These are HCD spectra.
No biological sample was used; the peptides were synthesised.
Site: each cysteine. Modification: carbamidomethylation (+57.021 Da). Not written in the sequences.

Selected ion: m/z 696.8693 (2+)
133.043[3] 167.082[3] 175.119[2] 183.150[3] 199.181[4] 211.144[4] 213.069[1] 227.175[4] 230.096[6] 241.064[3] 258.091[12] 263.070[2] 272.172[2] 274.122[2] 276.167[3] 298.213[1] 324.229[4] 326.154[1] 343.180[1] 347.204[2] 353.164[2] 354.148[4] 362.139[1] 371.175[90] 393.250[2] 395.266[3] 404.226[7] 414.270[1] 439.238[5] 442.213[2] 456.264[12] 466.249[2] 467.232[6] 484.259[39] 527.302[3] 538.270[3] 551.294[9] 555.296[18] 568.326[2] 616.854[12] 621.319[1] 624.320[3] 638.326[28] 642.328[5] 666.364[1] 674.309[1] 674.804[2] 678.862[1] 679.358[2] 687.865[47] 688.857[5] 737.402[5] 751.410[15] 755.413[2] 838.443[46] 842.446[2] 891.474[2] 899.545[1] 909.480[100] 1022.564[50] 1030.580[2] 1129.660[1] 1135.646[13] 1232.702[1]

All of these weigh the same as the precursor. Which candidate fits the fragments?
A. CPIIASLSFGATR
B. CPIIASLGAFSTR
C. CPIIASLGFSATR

Result: A, CPIIASLSFGATR. Number of matched b and y ions: 21 for A, 17 for B and 18 for C.

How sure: 99%
Fragment ions: {"909.480": "y_9", "371.175": "b_3", "1022.564": "y_10", "687.865": "precursor-H2O(2+)", "838.443": "y_8", "484.259": "b_4", "638.326": "y_6", "555.296": "b_5", "751.410": "y_7", "1135.646": "y_11", "258.091": "b_2", "456.264": "a_4", "616.854": "y_12(2+)", "551.294": "y_5", "404.226": "y_4", "230.096": "a_2", "642.328": "b_6", "737.402": "b_7-H2O", "199.181": "int II-CO", "227.175": "int II", "211.144": "int PI", "324.229": "int PII", "395.266": "int PIIA", "183.150": "int PI-CO", "527.302": "a_5", "624.320": "b_6-H2O", "133.043": "a_1", "276.167": "y_2", "175.119": "y_1", "568.326": "y_11(2+)", "353.164": "b_3-H2O", "755.413": "b_7", "891.474": "y_9-H2O", "842.446": "b_8", "347.204": "y_3", "466.249": "b_4-H2O", "343.180": "a_3", "1232.702": "y_12", "298.213": "int IIA"}